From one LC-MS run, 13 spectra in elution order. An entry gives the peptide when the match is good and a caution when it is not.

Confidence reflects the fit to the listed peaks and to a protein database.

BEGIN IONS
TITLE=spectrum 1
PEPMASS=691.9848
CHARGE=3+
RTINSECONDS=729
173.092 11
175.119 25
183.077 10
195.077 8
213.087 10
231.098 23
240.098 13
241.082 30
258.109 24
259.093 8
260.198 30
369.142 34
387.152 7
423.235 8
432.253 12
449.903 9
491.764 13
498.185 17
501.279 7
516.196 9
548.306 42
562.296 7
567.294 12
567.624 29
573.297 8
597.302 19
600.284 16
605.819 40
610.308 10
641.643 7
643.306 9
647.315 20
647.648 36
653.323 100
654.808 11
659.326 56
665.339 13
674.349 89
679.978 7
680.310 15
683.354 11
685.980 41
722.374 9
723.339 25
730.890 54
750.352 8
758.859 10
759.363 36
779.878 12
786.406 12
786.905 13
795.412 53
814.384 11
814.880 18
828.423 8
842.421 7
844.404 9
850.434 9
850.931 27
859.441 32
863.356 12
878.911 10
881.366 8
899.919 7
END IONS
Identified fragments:
ion	m/z
y1	175.12
y3	432.25
y10^2	654.81
y11^2	723.34
y12^2	779.88
y13^2	844.40
b2	259.09
b3	387.15
b4	516.20
b7	881.37
y4-H3PO4	501.28
y7-H3PO4^2	423.24
y8-H3PO4^2	491.76
y9-H3PO4^2	548.31
y10-H3PO4^2	605.82
y11-H3PO4^2	674.35
y12-H3PO4^2	730.89
y13-H3PO4^2	795.41
y14-H3PO4^2	859.44
y14-NH3^2	899.92
b2-H2O	241.08
b3-H2O	369.14
b4-H2O	498.19
b7-H2O	863.36
a2	231.10
prec-H3PO4^3	659.33
prec-H2O^3	685.98
int. EQ-H2O	240.10
int. EQ	258.11
Proposed sequence: EEQELHDIHSTRS[Phospho]KER
Match probability: 0.50
Other possibilities: EEQELHDIHS[Phospho]TRSKER [0.35]; EEQELHDIHST[Phospho]RSKER [0.10]
Protein match: Neuronal membrane glycoprotein M6-a (Gpm6a, P35802)

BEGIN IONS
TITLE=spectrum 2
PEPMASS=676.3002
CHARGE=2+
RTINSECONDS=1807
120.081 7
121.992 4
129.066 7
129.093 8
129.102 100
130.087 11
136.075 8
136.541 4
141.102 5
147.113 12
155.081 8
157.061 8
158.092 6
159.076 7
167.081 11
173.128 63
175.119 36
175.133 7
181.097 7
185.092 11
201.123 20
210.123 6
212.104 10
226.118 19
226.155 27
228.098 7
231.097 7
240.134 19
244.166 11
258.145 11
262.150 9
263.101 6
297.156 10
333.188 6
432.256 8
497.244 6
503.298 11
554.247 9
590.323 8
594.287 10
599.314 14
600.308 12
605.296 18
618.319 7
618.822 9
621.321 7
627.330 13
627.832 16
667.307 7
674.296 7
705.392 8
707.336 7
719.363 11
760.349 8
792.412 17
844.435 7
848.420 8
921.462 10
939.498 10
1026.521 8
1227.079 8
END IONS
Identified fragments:
ion	m/z
y1	175.12
y3	333.19
y4	432.26
y5	503.30
y7	705.39
y8	792.41
y9	939.50
y10	1026.52
y1-NH3	158.09
y9-H2O	921.46
b2-H3PO4	157.06
b3-H3PO4	228.10
imm(F)	120.08
Proposed sequence: SS[Phospho]ASFSTTAVSAR
Match probability: 0.50
Other possibilities: S[Phospho]SASFSTTAVSAR [0.45]
Protein match: Syntaxin-binding protein 1 (Stxbp1, O08599)

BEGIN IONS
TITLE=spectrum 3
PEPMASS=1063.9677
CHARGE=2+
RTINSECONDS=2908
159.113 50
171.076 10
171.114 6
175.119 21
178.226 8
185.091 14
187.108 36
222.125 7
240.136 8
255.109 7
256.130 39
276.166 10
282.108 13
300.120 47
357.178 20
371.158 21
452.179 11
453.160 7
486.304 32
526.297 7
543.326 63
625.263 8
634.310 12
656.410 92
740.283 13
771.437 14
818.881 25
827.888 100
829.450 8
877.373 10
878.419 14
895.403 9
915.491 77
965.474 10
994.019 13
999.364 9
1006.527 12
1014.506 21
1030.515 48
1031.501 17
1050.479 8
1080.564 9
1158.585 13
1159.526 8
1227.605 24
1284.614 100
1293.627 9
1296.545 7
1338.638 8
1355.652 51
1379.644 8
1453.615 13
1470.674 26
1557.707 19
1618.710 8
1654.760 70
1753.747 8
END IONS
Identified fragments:
ion	m/z
y1	175.12
y2	276.17
y4	486.30
y5	543.33
y6	656.41
y7	771.44
y9	915.49
y10	1030.52
y11	1158.59
b2	187.11
y5-NH3	526.30
y12-H3PO4	1227.61
y13-H3PO4	1284.61
y14-H3PO4	1355.65
y15-H3PO4	1470.67
y16-H3PO4	1557.71
y17-H3PO4	1654.76
y17-H3PO4^2	827.89
y18-H3PO4^2	878.42
b3-H2O	256.13
b4-H2O	357.18
a2	159.11
int. LG	171.11
int. PS	185.09
int. PSD-H2O	282.11
int. PSD	300.12
int. PSDA	371.16
Proposed sequence: SVSTPSDAGS[Phospho]QDSGDLGPLTR
Match probability: 0.99
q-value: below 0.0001
Protein match: Cytoplasmic dynein 1 intermediate chain 1 (Dync1i1, O88485)
Stretches of unproven order: S1-V2, S3-S10, S13-G14, P18-L19

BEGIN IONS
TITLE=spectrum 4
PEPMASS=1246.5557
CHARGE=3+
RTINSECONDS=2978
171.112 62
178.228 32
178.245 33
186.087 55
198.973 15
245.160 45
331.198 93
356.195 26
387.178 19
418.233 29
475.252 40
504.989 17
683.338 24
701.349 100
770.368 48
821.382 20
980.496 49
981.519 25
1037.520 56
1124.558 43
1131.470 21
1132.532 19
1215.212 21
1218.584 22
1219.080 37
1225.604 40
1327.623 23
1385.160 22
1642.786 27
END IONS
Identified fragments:
ion	m/z
y3	331.20
y4	418.23
y5	475.25
y7	701.35
b2	171.11
b4	356.20
y7-H2O	683.34
y8-H3PO4	770.37
y10-H3PO4	980.50
y11-H3PO4	1037.52
y12-H3PO4	1124.56
y13-H3PO4	1225.60
int. GQ	186.09
Proposed sequence: GLGQMTTNADTDGDSYKDKTESVTSGPLS[Phospho]PEGSPSK
Match probability: 0.90
Protein match: Beta-adducin (Add2, Q9QYB8)
Stretches of unproven order: G1-L2, G3-Q4, M5-S29, P30-E31, P34-K36

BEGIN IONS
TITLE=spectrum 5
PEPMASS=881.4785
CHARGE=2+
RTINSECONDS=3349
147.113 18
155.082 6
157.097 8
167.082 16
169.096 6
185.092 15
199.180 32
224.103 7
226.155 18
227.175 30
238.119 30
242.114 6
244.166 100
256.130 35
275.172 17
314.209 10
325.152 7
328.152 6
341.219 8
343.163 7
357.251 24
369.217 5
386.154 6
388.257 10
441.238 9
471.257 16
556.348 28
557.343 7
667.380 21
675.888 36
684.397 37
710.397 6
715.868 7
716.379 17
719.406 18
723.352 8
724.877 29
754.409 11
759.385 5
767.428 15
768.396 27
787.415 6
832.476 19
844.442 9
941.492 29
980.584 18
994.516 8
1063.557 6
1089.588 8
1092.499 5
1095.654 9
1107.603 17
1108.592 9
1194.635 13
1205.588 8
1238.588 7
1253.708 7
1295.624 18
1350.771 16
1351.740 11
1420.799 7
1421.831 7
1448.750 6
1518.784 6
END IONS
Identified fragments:
ion	m/z
y1	147.11
y2	244.17
y3	357.25
y6	684.40
y13	1448.75
y13^2	724.88
y14^2	768.40
b2	227.18
b3	314.21
b14	1518.78
y2-H2O	226.16
y10-H3PO4	1095.65
y12-H3PO4	1253.71
y13-H3PO4	1350.77
y13-H3PO4^2	675.89
y13-H2O^2	715.87
y14-H3PO4^2	719.41
y14-H2O^2	759.39
b8-NH3	767.43
b10-H3PO4	980.58
b14-H3PO4	1420.80
a2	199.18
prec-H3PO4^2	832.48
int. PG	155.08
int. SP-CO	157.10
int. SP-H2O	167.08
int. SP	185.09
int. SPG-H2O	224.10
int. PGT-H2O	238.12
int. SPG	242.11
int. PGT	256.13
int. PTE	328.15
int. SPGT	343.16
int. PTEL	441.24
int. PGTSK	471.26
Proposed sequence: LLSPGTSKIT[Phospho]PTELPK
Match probability: 0.95
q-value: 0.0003
Protein match: Intersectin-1 (Itsn1, Q9Z0R4)
Stretches of unproven order: P4-T10, P11-E13

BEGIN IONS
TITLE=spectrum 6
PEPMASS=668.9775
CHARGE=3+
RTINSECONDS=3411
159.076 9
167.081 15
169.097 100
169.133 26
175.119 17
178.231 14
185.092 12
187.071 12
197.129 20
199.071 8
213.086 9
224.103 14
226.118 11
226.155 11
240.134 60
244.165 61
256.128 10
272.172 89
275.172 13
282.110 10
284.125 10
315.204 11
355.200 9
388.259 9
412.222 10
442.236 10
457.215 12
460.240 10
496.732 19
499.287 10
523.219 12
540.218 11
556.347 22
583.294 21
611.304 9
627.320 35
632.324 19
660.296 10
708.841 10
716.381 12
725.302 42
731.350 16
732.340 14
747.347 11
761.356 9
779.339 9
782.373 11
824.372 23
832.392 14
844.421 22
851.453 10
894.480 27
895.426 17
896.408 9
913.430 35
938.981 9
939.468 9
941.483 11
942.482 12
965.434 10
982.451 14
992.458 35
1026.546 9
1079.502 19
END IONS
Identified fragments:
ion	m/z
y1	175.12
y2	272.17
y4	540.22
y6	725.30
y7	824.37
y9	992.46
y9^2	496.73
y4-H3PO4	442.24
y6-H3PO4	627.32
y9-H3PO4	894.48
y18-H2O^2	965.43
b7-H2O	660.30
b9-H2O	832.39
Proposed sequence: GSEGYLAATYPAVGQTS[Phospho]PR
Match probability: 0.80
Other possibilities: GSEGYLAATYPAVGQT[Phospho]SPR [0.10]
Protein match: Neurofibromin (Nf1, Q04690)

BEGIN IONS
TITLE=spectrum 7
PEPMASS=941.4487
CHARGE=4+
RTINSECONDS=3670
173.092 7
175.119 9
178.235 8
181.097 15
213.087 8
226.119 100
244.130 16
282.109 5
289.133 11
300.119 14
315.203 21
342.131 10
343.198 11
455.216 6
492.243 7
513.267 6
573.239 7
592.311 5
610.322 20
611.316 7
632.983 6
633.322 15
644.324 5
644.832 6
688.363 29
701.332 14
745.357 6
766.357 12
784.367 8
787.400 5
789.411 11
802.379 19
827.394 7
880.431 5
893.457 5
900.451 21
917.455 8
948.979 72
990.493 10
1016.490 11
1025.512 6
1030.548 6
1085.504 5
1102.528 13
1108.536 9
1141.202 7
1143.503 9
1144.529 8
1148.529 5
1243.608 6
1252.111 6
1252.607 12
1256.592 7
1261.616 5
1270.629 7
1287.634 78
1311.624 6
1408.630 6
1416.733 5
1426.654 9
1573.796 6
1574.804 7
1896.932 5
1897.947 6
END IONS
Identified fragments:
ion	m/z
y1	175.12
y4	492.24
y6	688.36
y7	789.41
y8	917.46
y9	1030.55
y11	1287.63
y11^2	644.32
y14	1573.80
y14^2	787.40
y16^2	900.45
y17	1896.93
y17^2	948.98
y17^3	632.98
b2	173.09
b3	244.13
b4	343.20
y11-NH3	1270.63
y18-H3PO4^2	990.49
y24-H3PO4^2	1311.62
b3-H2O	226.12
b10-H2O	1025.51
b10-H2O^2	513.27
a4	315.20
int. PD	213.09
int. PDS-H2O	282.11
int. C[Carbamidomethyl]K	289.13
int. PDS	300.12
int. PED	342.13
int. PEDI	455.22
int. PPEGTK	610.32
int. PDSLC[Carbamidomethyl]K	701.33
y11^2 13C	644.83
y14 13C	1574.80
y17 13C	1897.95
Proposed sequence: ATAVPDSLC[Carbamidomethyl]KTPEDIST[Phospho]PPEGTKPC[Carbamidomethyl]LQTPVTSER
Match probability: 0.50
Other possibilities: ATAVPDSLC[Carbamidomethyl]KT[Phospho]PEDISTPPEGTKPC[Carbamidomethyl]LQTPVTSER [0.20]; ATAVPDS[Phospho]LC[Carbamidomethyl]KTPEDISTPPEGTKPC[Carbamidomethyl]LQTPVTSER [0.15]; ATAVPDSLC[Carbamidomethyl]KTPEDIS[Phospho]TPPEGTKPC[Carbamidomethyl]LQTPVTSER [0.05]
Protein match: Ankyrin-2 (Ank2, Q8C8R3)

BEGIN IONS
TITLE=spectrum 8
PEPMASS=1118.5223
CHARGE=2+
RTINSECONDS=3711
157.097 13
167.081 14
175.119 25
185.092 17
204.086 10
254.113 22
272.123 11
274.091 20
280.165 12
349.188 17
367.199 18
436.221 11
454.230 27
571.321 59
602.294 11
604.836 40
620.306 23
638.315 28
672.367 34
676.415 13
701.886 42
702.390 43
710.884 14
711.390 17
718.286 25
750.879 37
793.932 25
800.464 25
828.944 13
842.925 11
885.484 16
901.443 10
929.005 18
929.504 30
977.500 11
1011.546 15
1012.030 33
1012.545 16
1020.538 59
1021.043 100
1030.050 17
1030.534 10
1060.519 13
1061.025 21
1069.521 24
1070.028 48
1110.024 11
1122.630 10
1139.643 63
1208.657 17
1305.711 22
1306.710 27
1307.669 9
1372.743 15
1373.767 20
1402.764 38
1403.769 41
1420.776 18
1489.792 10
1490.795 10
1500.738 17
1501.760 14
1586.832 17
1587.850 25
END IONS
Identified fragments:
ion	m/z
y1	175.12
y5	571.32
y6	672.37
y7	800.46
y8	929.50
y10	1139.64
y13	1500.74
y13^2	750.88
y15^2	842.93
b2	185.09
b3	272.12
y11-H3PO4	1208.66
y11-H3PO4^2	604.84
y12-H3PO4	1305.71
y13-H3PO4	1402.76
y13-H3PO4^2	701.89
y14-H3PO4	1489.79
y15-H3PO4^2	793.93
b2-H2O	167.08
b3-H2O	254.11
b4-H2O	367.20
b5-H3PO4	454.23
b7-H3PO4	638.32
b7-H2O	718.29
a2	157.10
prec-H3PO4^2	1069.52
y13-H3PO4^2 13C	702.39
prec-H3PO4^2 13C	1070.03
y12-H3PO4 13C	1306.71
y13-H3PO4 13C	1403.77
y14-H3PO4 13C	1490.80
Proposed sequence: SPSLS[Phospho]PSPPS[Phospho]PIEKTPLGER
Match probability: 0.95
Protein match: Microtubule-associated protein 1B (Map1b, P14873)
Stretches of unproven order: S1-P2, L4-S5, P6-S7, P8-S10, P11-I12, P16-E19

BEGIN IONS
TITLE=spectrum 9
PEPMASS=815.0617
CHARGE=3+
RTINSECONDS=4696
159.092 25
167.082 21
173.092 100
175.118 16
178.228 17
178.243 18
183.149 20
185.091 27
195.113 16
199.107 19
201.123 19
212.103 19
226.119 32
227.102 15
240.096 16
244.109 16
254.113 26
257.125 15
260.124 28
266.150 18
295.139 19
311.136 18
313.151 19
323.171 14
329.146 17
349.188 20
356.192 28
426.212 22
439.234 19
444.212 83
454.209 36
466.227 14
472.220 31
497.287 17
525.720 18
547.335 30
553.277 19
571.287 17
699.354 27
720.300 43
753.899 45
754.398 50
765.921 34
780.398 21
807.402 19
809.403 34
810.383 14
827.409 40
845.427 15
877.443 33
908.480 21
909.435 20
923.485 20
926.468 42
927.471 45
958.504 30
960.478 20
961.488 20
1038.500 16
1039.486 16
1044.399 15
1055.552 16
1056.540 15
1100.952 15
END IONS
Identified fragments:
ion	m/z
y2	173.09
y3	260.12
y5	444.21
y10	923.49
b4	472.22
b5	571.29
b6	699.35
b7	827.41
b8	926.47
y4-H2O	329.15
b4-H2O	454.21
b5-H2O	553.28
b7-H2O	809.40
b7-NH3	810.38
b8-H2O	908.48
b8-NH3	909.44
a2	201.12
int. PPA	266.15
int. PNT-H2O	295.14
int. PNT	313.15
int. VQQ	356.19
int. QVPN	439.23
imm(W)	159.09
b8 13C	927.47
Proposed sequence: EVGWVQQVPNTTT[Phospho]PPATLPSSGP
Match probability: 0.55
Other possibilities: EVGWVQQVPNT[Phospho]TTPPATLPSSGP [0.15]; EVGWVQQVPNTT[Phospho]TPPATLPSSGP [0.15]; something else [0.15]
Protein match: Cytoglobin (Cygb, Q9CX80)

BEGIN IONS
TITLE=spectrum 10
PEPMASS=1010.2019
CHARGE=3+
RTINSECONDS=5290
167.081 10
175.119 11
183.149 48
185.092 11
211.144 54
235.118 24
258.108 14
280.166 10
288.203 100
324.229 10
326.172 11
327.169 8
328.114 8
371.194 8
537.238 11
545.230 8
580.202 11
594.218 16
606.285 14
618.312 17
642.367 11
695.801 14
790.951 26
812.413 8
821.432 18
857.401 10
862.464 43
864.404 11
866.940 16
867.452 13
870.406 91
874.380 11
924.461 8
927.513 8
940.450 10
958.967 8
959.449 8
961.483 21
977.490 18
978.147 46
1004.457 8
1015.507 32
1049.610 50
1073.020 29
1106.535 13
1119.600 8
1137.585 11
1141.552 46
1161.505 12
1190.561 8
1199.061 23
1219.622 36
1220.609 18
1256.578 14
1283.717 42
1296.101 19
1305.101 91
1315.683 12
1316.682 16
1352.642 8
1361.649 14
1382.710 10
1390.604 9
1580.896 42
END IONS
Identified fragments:
ion	m/z
y10	1049.61
y12	1283.72
y12^2	642.37
y15	1580.90
y15^2	790.95
b2	258.11
b3	371.19
Proposed sequence: QEINS[Phospho]PTSTVVVIPSIPHPSLNHGLLAK
Match probability: 0.55
Other possibilities: something else [0.45]

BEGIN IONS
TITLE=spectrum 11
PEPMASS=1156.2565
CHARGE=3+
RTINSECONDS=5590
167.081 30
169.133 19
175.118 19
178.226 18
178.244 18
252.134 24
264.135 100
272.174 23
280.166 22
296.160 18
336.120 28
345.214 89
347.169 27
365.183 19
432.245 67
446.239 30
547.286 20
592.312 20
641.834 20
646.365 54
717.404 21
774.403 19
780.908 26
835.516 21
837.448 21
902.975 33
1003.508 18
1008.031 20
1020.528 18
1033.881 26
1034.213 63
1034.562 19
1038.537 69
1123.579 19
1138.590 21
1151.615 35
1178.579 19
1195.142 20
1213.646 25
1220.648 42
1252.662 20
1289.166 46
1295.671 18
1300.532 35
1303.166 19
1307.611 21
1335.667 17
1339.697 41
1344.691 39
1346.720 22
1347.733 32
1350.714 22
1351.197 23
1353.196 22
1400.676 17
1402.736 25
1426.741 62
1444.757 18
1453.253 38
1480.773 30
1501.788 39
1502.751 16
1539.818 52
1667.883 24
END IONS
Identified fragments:
ion	m/z
y3	345.21
y4	432.25
y6	646.37
y7	717.40
y10	1038.54
y11	1151.62
y12	1252.66
y13	1339.70
y14	1426.74
y15	1539.82
y16	1667.88
y17^2	902.98
y19^2	1008.03
y22^2	1138.59
y23^2	1195.14
y25^2	1289.17
y26^2	1353.20
y27^2	1402.74
y28^2	1453.25
y29^2	1501.79
y10-H2O	1020.53
y26-NH3^2	1344.69
y28-NH3^2	1444.76
prec-H3PO4^3	1123.58
int. PPT	296.16
Proposed sequence: VTS[Phospho]PPTVQSTISSSPIHQLSSTIGTYATLSPTK
Match probability: 0.80
Other possibilities: VT[Phospho]SPPTVQSTISSSPIHQLSSTIGTYATLSPTK [0.15]
Protein match: Catenin delta-2 (Ctnnd2, O35927)

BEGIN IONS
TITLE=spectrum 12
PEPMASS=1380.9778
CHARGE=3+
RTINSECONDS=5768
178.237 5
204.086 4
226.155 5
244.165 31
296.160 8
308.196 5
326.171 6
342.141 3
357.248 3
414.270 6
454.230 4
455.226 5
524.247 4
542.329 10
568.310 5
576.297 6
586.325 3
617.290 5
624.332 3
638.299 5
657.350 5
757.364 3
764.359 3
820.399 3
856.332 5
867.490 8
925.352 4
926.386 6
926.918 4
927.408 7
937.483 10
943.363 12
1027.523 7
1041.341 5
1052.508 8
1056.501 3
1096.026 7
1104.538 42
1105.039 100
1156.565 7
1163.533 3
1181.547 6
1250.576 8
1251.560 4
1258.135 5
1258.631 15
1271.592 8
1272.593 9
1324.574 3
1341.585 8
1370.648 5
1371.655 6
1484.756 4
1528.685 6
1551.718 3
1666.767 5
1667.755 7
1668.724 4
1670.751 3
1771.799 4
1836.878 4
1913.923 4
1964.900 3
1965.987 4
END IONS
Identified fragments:
ion	m/z
y2	244.17
y3	357.25
y4	414.27
y5	542.33
y6	657.35
y8	867.49
y9	1027.52
y10	1156.57
y11	1271.59
y12	1370.65
y20^2	1104.54
y23^2	1258.14
b6	586.33
y2-H2O	226.16
y20-NH3^2	1096.03
y25-NH3^2	1371.66
b4-H2O	342.14
b5-H2O	455.23
b6-H2O	568.31
b15-H3PO4	1528.69
int. PPT	296.16
int. PPL	308.20
int. PLD	326.17
int. PLDQ	454.23
int. PLDQGL	624.33
int. PPTPMN	638.30
y20^2 13C	1105.04
y11 13C	1272.59
Proposed sequence: ASNSLISGLS[Phospho]QDEEDPPLPPTPMNSLVDEC[Carbamidomethyl]PLDQGLPK
Match probability: 0.40
Other possibilities: ASNSLIS[Phospho]GLSQDEEDPPLPPTPMNSLVDEC[Carbamidomethyl]PLDQGLPK [0.30]; ASNS[Phospho]LISGLSQDEEDPPLPPTPMNSLVDEC[Carbamidomethyl]PLDQGLPK [0.15]; something else [0.15]
Protein match: Exopolyphosphatase PRUNE1 (Prune1, Q8BIW1)

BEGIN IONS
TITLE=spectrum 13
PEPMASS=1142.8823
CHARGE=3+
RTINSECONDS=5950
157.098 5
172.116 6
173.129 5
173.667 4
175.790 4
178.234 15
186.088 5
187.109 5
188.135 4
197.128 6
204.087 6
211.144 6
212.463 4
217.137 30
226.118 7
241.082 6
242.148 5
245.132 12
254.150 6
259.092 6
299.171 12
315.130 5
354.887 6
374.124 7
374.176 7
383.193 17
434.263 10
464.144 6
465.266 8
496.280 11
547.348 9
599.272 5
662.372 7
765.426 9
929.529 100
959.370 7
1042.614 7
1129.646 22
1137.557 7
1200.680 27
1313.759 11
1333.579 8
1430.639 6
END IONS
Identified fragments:
ion	m/z
y4	434.26
y5	547.35
y6	662.37
y9	929.53
y9^2	465.27
y10	1042.61
y11	1129.65
y12	1200.68
y13	1313.76
b2	245.13
b3	374.18
b8-H2O	959.37
a2	217.14
int. GQ	186.09
int. LP	211.14
int. EE-H2O	241.08
int. QL	242.15
int. EE	259.09
int. LGQ	299.17
int. PGLD	383.19
int. PGLDL	496.28
Proposed sequence: MIEEDTEEEEDKAS[Phospho]VLGQLASLPGLDLSSLK
Match probability: 0.45
Other possibilities: MIEEDT[Phospho]EEEEDKASVLGQLASLPGLDLSSLK [0.40]
Protein match: Complexin-3 (Cplx3, Q8R1B5)

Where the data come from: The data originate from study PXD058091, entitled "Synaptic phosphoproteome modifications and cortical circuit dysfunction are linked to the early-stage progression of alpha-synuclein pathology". The sample originates from Mus musculus. Recorded for this sample: strain: C57; material: sensorimotor cortex homogenate; treatment: alpha-synuclein preformed fibrils; time: 3 months post-injection; extract: phosphopeptide enrichment (PolyMAC). The digestion used trypsin. Fragmentation was carried out by HCD, with Orbitrap Fusion Lumos as the instrument.